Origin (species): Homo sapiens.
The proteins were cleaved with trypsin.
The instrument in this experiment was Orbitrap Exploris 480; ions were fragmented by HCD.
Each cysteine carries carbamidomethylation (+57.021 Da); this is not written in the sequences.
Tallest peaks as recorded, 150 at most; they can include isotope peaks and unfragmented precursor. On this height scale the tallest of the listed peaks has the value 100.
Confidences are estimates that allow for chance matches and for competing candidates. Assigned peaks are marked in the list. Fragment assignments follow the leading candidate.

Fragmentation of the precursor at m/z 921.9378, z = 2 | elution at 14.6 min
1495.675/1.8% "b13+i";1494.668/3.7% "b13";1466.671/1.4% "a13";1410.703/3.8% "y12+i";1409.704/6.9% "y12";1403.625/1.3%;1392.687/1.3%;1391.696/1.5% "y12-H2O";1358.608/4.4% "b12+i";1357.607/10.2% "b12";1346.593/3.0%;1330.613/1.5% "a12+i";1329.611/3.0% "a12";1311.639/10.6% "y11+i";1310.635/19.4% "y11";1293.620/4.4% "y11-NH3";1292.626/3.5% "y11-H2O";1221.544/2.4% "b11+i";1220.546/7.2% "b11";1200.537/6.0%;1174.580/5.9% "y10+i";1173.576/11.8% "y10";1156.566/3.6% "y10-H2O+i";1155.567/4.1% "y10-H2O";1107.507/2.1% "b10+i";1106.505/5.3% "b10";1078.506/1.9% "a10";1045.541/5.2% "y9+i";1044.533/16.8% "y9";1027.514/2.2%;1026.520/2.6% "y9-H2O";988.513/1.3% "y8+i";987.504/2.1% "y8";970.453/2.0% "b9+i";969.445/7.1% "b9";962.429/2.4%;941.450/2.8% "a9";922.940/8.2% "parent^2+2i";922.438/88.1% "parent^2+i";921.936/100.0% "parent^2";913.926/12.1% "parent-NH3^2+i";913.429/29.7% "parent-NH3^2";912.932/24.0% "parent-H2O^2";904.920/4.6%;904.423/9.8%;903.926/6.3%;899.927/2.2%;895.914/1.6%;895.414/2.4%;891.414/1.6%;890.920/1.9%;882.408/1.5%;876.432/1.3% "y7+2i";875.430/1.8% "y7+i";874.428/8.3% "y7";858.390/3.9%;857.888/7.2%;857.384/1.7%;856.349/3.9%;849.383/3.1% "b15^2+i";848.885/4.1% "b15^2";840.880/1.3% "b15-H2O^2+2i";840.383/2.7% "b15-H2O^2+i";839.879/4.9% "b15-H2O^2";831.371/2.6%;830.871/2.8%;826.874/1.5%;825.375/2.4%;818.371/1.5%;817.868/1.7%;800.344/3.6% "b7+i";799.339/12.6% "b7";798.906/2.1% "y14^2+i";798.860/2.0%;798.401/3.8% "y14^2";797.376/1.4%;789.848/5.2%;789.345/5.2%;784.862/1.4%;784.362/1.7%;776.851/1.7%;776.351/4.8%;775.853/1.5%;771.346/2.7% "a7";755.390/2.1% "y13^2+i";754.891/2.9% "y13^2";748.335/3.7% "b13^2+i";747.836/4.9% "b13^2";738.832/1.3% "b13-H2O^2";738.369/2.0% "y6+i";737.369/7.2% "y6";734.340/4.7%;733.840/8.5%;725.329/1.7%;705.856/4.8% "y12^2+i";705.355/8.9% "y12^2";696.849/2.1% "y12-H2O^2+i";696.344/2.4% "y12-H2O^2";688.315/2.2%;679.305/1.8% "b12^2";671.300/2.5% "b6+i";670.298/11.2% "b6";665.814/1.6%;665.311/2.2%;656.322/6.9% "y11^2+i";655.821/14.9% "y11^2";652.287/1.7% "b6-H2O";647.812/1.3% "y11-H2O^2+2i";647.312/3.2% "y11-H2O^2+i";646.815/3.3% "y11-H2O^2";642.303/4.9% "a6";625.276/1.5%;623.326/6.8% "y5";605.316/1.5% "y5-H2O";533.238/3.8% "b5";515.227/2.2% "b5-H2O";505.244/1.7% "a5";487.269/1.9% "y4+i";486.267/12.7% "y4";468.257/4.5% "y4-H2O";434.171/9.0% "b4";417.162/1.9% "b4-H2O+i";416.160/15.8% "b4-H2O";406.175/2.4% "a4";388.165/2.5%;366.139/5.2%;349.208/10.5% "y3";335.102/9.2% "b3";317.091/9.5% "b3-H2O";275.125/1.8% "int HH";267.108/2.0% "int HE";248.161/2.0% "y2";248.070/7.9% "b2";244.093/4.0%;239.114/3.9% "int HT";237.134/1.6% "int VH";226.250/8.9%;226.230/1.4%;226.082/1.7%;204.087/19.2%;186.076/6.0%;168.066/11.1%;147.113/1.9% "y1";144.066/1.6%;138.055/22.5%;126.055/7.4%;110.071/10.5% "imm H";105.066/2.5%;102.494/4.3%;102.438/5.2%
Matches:
  SCSVVHEGLHNHHTTK (high)
Theoretical neutral mass: 1841.8591 Da
Intensity explained: 75%
Bonds covered: 14 of 15
Observed mass: 1841.861 Da
Cleavage: one end was not made by the enzyme
Order not shown by the fragments: S1-C2